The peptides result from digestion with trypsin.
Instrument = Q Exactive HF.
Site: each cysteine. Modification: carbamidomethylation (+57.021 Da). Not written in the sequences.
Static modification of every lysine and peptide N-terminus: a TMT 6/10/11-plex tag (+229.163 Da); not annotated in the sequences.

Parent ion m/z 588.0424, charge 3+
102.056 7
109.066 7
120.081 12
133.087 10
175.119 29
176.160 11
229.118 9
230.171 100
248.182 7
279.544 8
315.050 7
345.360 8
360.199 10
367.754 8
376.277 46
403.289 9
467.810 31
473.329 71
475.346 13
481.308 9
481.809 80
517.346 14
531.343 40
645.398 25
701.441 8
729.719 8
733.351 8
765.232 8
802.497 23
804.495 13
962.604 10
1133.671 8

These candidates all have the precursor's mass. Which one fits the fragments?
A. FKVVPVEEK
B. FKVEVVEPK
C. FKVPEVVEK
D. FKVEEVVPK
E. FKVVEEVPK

B

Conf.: firm
Peaks accounted for:
m/z 376.277: y1
m/z 473.329: y2
m/z 701.441: y4
m/z 367.754: b2^2
m/z 962.604: b4
m/z 481.809: b4^2
m/z 531.343: b5^2
m/z 645.398: b7^2
m/z 229.118: VE internal
m/z 102.056: imm. E
m/z 120.081: imm. F
m/z 230.171: cleaved tag